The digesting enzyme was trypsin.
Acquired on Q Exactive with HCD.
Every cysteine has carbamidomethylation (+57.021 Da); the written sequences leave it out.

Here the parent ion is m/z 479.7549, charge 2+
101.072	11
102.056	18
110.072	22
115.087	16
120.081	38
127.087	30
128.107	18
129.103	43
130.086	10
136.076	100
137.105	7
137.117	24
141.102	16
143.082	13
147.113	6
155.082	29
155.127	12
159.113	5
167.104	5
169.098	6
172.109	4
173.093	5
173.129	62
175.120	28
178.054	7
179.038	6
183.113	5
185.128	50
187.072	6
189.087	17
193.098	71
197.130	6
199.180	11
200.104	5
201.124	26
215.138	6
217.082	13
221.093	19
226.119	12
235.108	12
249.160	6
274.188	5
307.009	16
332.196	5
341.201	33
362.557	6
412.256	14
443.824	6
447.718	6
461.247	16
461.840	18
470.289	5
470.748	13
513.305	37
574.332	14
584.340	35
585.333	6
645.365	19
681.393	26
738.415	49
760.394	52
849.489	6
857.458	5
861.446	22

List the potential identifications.
GYGPATQVR[+10.0083]
Posterior probability: 99%

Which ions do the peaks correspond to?
101.072 is imm(Q); 136.076 is imm(Y); 185.128 is y1; 193.098 is a2; 221.093 is b2; 226.119 is int GPA; 332.196 is y6-H2O^2; 341.201 is y6^2; 412.256 is y3; 470.748 is prec-H2O^2; 513.305 is y4; 584.340 is y5; 681.393 is y6; 738.415 is y7

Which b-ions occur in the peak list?
b2.

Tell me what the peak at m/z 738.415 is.
The identity of the m/z 738.415 peak is y7: the last 7 residues (GPATQVR), charge 1+.

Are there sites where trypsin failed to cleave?
There are none.